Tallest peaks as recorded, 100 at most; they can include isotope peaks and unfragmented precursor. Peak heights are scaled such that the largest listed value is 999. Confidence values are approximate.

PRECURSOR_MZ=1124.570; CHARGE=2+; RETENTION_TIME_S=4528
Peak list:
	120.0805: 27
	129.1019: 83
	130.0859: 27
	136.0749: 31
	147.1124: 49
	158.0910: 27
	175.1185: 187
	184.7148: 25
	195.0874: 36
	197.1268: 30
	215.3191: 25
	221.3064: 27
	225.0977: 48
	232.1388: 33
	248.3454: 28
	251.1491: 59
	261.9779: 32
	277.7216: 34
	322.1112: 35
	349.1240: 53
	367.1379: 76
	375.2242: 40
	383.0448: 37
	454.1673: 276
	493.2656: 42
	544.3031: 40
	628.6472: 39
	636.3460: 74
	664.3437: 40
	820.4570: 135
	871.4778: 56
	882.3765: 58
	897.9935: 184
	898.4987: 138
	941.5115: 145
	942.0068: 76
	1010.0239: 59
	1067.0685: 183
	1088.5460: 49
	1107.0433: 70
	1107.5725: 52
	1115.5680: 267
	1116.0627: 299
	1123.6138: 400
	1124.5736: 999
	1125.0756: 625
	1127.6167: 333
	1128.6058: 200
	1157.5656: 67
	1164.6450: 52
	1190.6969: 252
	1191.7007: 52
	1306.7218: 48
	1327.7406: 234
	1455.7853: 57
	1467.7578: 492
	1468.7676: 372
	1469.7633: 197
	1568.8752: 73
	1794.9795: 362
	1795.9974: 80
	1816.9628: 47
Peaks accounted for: y1 175.1185, y2 232.1388, y6 636.3460, y8 820.4570, y12 1190.6969, y13 1327.7406, y14 1455.7853, y15 1568.8752, y17 1794.9795, y17^2+ 897.9935, y18^2+ 941.5115, y19^2+ 1010.0239, y20^2+ 1067.0685, b3 367.1379, b4 454.1673, y1-NH3 158.0910, b3-H2O 349.1240, p-H2O^2+ 1115.5680, p^2+ 1124.5736, int. HG 195.0874, int. HS 225.0977, Imm-F 120.0805, y17^2+ iso1 898.4987, y18^2+ iso1 942.0068, p-H2O^2+ iso1 1116.0627, p^2+ iso1 1125.0756, y12 iso1 1191.7007, y17 iso1 1795.9974
Match: DNHSPEIQHGSLLALGFTVGR
Match confidence: near certain, 99%
Modified residues: none
Chemical formula: C98H154N30O31
Calculated monoisotopic mass: 2247.1396 Da

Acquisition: The sample originates from Homo sapiens. Recorded for this sample: run type: fraction series; strain: HEK293; material: cells; dose: 1 mg peptide; fraction: 04. Enzyme used for proteolysis: trypsin. Spectra were acquired by HCD fragmentation.